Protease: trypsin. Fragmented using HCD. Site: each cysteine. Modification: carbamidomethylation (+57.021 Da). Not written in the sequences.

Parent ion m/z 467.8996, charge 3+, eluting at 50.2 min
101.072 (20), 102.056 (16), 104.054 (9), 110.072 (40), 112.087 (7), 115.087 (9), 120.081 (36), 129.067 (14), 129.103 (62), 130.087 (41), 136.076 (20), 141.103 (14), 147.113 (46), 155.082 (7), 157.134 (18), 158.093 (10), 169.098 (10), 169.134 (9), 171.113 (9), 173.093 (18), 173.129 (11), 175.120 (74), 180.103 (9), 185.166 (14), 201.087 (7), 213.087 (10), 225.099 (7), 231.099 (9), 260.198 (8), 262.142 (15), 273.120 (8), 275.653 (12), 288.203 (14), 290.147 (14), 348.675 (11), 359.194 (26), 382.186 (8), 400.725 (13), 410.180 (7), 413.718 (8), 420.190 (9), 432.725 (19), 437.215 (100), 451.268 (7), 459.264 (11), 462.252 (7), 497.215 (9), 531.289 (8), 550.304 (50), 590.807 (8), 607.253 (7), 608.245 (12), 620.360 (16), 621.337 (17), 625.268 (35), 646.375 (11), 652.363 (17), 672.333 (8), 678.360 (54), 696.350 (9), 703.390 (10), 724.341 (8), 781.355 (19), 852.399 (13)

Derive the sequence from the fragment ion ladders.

Precursor at m/z 467.8996 and 3+, hence neutral mass 1400.677 Da.

y series, C-terminal residue first, counted from water plus a proton (19.018):
y1 175.120: +156.102 = R
y2 290.147: +115.027 = D
y3 437.215: +147.068 = F
y4 550.304: +113.089 = L/I
y5 621.337: +71.033 = A
y6 678.360: +57.023 = G
Between the last y ion and the whole peptide (MH+): 723.32 = a gap of unknown composition

Series: b; read from: N-terminus; start: a proton (1.007):
b 273.120: +272.113 = a gap of unknown composition
b 410.180: +137.060 = H
b 497.215: +87.035 = S
b 625.268: +128.053 = a gap (could be Q, or A + G, in either order)
b 724.341: +99.073 = V
b 781.355: +57.014 = G
b 852.399: +71.044 = A

Result: [272.113]HS[128.053]VGALFDR, incomplete where a mass is shown. L is written for L/I.

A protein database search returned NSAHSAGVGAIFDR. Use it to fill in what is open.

The gap of 272.113 is NSA, calculated 272.112.
The gap of 128.053 is AG, calculated 128.059.
Its calculated mass is 1400.680 Da, and the precursor gives 1400.677.

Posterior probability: 99%
Interpreted peaks:
- y3, 437.215
- y1, 175.120
- y6, 678.360
- y4, 550.304
- imm H, 110.072
- imm F, 120.081
- b7, 625.268
- int AG-CO, 101.072
- b9, 781.355
- y5, 621.337
- int AG, 129.067
- y2, 290.147
- b10, 852.399
- b7-NH3, 608.245
- y4(2+), 275.653
- y1-NH3, 158.093
- b5, 497.215
- y3-NH3, 420.190
- a8, 696.350
- b3, 273.120
- a4, 382.186
- b8, 724.341
- imm R-NH3, 112.087
- int HS, 225.099
- b4, 410.180